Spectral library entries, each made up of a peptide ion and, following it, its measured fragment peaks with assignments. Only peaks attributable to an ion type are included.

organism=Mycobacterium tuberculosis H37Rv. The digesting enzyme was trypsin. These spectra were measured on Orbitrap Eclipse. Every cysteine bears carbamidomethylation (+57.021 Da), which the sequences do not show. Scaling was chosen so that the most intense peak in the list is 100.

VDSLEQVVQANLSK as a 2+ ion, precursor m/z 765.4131
215.1030: 23 <b(2)>
234.1450: 21 <y(2)>
284.1240: 36 <b(3)-H2O>
302.1345: 41 <b(3)>
397.2126: 20 <b(4)-H2O>
532.3102: 43 <y(5)>
660.3663: 46 <y(6)>
759.4351: 100 <y(7)>
858.5012: 47 <y(8)>
870.4541: 23 <b(8)>
969.5425: 20 <y(9)-NH3>
986.5609: 74 <y(9)>
1115.6075: 63 <y(10)>
Match confidence: 99%

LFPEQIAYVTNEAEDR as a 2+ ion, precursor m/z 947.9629
120.0806: 10 <imm F>
175.1192: 28 <y(1)>
233.1654: 13 <a(2)>
355.1624: 73 <internal-PEQ>
468.2473: 19 <internal-PEQI>
490.2276: 10 <y(4)>
539.2833: 16 <internal-PEQIA>
619.2781: 12 <y(5)>
733.3184: 10 <y(6)>
817.8911: 12 <y(14)(2+)>
834.3633: 50 <y(7)>
891.4349: 7 <y(15)(2+)>
933.4305: 41 <y(8)>
1096.4955: 61 <y(9)>
1167.5294: 100 <y(10)>
1280.6130: 38 <y(11)>
1408.6694: 12 <y(12)>
Match confidence: 99%